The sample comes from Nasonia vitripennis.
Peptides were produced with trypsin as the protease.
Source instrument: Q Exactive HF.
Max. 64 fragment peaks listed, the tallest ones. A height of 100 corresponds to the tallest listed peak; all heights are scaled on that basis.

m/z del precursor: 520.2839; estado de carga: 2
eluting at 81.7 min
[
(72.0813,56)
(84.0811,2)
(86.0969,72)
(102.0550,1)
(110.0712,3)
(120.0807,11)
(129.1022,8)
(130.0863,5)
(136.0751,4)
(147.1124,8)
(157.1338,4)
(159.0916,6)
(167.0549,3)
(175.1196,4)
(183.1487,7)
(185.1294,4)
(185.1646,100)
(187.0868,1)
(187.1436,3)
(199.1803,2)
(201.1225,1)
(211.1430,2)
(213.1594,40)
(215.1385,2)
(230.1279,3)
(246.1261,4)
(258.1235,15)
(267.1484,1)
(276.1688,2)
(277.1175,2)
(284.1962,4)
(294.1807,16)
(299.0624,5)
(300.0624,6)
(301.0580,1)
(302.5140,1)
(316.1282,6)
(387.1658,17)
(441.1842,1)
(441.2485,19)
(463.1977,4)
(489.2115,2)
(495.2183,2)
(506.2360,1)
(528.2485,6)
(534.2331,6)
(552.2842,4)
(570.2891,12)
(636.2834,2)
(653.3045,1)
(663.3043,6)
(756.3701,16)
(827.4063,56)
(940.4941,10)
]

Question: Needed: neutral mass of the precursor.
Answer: Mass (neutral) 1038.553 Da, computed as (m/z − 1.00728) × 2.

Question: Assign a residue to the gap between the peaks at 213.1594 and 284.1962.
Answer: They sit 71.0368 apart, and that matches alanine (A) (residue mass 71.0371).

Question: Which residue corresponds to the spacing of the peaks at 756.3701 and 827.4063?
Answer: The distance between the peaks is 71.0362, which fits the residue mass of alanine (A), 71.0371.

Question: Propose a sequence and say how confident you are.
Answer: VLAWEFFK
Certainty: 99%

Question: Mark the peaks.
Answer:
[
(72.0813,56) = imm V
(84.0811,2) = imm K-NH3
(86.0969,72) = imm L/I
(102.0550,1) = imm E
(110.0712,3) = ?
(120.0807,11) = imm F
(129.1022,8) = y1-H2O
(130.0863,5) = y1-NH3
(136.0751,4) = ?
(147.1124,8) = y1
(157.1338,4) = internal LA-CO
(159.0916,6) = imm W
(167.0549,3) = ?
(175.1196,4) = ?
(183.1487,7) = ?
(185.1294,4) = internal LA
(185.1646,100) = a2
(187.0868,1) = ?
(187.1436,3) = ?
(199.1803,2) = ?
(201.1225,1) = ?
(211.1430,2) = ?
(213.1594,40) = b2
(215.1385,2) = ?
(230.1279,3) = internal AW-CO
(246.1261,4) = ?
(258.1235,15) = internal AW
(267.1484,1) = ?
(276.1688,2) = y2-H2O
(277.1175,2) = internal EF
(284.1962,4) = b3
(294.1807,16) = y2
(299.0624,5) = ?
(300.0624,6) = ?
(301.0580,1) = ?
(302.5140,1) = ?
(316.1282,6) = internal WE
(387.1658,17) = internal AWE
(441.1842,1) = ?
(441.2485,19) = y3
(463.1977,4) = internal WEF
(489.2115,2) = ?
(495.2183,2) = ?
(506.2360,1) = ?
(528.2485,6) = ?
(534.2331,6) = internal AWEF
(552.2842,4) = y4-H2O
(570.2891,12) = y4
(636.2834,2) = ?
(653.3045,1) = ?
(663.3043,6) = ?
(756.3701,16) = y5
(827.4063,56) = y6
(940.4941,10) = y7
]